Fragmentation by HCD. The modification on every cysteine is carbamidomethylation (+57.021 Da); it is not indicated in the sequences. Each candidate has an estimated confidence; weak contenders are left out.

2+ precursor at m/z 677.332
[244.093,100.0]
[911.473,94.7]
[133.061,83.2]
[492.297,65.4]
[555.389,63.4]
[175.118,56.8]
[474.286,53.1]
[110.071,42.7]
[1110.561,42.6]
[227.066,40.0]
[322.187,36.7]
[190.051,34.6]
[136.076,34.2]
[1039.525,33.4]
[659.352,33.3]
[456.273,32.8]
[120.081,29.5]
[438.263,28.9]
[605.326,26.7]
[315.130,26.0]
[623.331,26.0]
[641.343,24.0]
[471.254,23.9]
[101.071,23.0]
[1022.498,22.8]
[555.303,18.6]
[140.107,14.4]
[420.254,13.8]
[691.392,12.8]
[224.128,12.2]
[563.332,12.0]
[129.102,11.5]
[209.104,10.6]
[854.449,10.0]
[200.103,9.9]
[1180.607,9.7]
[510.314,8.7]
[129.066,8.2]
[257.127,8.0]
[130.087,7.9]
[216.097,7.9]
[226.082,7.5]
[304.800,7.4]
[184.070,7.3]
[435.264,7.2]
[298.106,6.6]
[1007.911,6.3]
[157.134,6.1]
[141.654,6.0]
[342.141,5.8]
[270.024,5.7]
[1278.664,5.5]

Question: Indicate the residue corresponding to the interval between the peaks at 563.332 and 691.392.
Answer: The step is 128.060; glutamine (Q) has residue mass 128.059 and matches it.

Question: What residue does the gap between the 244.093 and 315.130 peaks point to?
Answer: The match is alanine (A): gap 71.037, residue mass 71.037.

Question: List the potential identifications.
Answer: DQAQGYQQLFR, probability 0.99

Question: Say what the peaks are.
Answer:
244.093	b2
911.473	y7
175.118	y1
1110.561	y9
227.066	b2-NH3
322.187	y2
136.076	immonium Y
1039.525	y8
120.081	immonium F
315.130	b3
101.071	immonium Q
1022.498	y8-NH3
691.392	y5
563.332	y4
854.449	y6
200.103	internal QA
216.097	a2
226.082	b2-H2O
435.264	y3
298.106	b3-NH3

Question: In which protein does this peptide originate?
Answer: Glycine dehydrogenase (decarboxylating), mitochondrial (GLDC, P23378), residues 586 to 596.

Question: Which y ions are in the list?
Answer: y1, y2, y3, y4, y5, y6, y7, y8 and y9.

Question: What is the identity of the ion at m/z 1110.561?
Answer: m/z 1110.561 corresponds to y9, i.e. the last 9 residues (AQGYQQLFR), charge 1+.